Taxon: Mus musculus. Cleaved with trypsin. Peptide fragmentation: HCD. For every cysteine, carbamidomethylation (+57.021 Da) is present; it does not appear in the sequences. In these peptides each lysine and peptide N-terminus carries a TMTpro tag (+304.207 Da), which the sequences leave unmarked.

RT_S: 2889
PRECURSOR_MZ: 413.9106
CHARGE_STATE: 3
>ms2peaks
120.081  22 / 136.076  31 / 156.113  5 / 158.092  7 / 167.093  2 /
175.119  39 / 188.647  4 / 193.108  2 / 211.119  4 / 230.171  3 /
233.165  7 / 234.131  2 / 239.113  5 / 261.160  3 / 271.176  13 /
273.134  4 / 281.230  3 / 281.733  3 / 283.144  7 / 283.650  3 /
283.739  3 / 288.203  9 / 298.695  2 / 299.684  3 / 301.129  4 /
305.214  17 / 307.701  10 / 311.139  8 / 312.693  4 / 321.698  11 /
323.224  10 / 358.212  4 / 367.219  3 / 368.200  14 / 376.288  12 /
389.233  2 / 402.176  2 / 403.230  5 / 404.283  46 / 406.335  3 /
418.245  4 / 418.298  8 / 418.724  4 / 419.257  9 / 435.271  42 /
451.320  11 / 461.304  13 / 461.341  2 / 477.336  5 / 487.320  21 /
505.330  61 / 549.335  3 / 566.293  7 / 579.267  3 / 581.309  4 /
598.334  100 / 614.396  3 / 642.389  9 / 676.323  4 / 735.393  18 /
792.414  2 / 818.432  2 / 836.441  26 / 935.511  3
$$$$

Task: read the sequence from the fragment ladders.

Precursor at m/z 413.9106 and 3+, hence neutral mass 1238.710 Da.

y ions, from the C-terminus, starting at water plus a proton (19.018):
y1 175.119: +156.101 = R
y2 288.203: +113.084 = L/I
y3 435.271: +147.068 = F
y4 598.334: +163.063 = Y
y5 735.393: +137.059 = H
y6 836.441: +101.048 = T
From the final y ion to the full peptide (MH+): 403.28 = V with the terminal +304.21

b series, read from the N-terminus, beginning at a proton (1.007):
b1 404.283: +403.276 = V with the terminal +304.21
b2 505.330: +101.047 = T
b3 642.389: +137.059 = H

Record: peptide VTHYFLR, matched; mass 1238.710 Da, calculated. Caveat: nothing in these steps tells L from I.

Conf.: 99%
What each peak is:
175.119 y1
288.203 y2
435.271 y3
598.334 y4
735.393 y5
368.200 y5²⁺
836.441 y6
418.724 y6²⁺
404.283 b1
505.330 b2
642.389 b3
321.698 b3²⁺
403.230 b4²⁺
158.092 y1-NH3
271.176 y2-NH3
418.245 y3-NH3
581.309 y4-NH3
818.432 y6-H2O
487.320 b2-H2O
312.693 b3-H2O²⁺
376.288 a1
477.336 a2
614.396 a3
211.119 internal-TH-CO
233.165 internal-FL-CO
239.113 internal-TH
261.160 internal-FL
273.134 internal-HY-CO
283.144 internal-YF-CO
301.129 internal-HY
311.139 internal-YF
402.176 internal-THY
120.081 F immonium
136.076 Y immonium
305.214 tag ion